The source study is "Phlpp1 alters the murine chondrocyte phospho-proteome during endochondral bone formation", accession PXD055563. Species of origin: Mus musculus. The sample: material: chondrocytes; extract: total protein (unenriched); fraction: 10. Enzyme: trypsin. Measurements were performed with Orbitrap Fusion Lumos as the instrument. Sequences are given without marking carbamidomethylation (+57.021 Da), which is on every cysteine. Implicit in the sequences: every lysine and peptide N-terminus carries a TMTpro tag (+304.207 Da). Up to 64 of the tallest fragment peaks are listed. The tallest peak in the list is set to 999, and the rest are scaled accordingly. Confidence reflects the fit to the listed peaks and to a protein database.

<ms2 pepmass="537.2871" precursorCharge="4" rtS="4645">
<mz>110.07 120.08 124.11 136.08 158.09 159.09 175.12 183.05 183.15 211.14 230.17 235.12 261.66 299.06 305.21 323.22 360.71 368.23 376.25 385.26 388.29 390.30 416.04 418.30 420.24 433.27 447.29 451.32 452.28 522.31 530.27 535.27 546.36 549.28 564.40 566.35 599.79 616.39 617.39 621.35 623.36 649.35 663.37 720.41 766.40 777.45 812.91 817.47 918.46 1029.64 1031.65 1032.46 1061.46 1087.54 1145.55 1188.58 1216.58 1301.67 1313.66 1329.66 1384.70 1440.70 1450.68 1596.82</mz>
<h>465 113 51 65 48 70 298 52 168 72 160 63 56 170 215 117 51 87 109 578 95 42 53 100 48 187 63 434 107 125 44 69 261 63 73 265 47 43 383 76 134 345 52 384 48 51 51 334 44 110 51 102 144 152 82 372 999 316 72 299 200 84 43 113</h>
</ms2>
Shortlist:
1) AASDIAMTELPPTHPIR and a sodium ion in place of a proton (+21.982 Da), position not fixed by the fragments, high
Protein's organism: Mus musculus
Neutral mass: 2145.119 Da
Peak labels: 1216.58 [b(9)], 385.26 [y(3)], 110.07 [H immonium], 720.41 [y(6)], 1188.58 [a(9)], 649.35 [b(4)], 817.47 [y(7)], 1301.67 [a(10)], 1329.66 [b(10)], 175.12 [y(1)], 305.21 [whole tag], 1384.70 [y(12)], 183.15 [internal-LP-CO], 623.36 [y(5)], 522.31 [y(4)], 376.25 [b(1)], 368.23 [y(3)-NH3], 621.35 [a(4)], 1313.66 [y(11)], 211.14 [internal-LP], 235.12 [internal-HP], 447.29 [b(2)], 261.66 [y(4)^2], 360.71 [y(6)^2], 158.09 [y(1)-NH3], 530.27 [internal-PPTHP]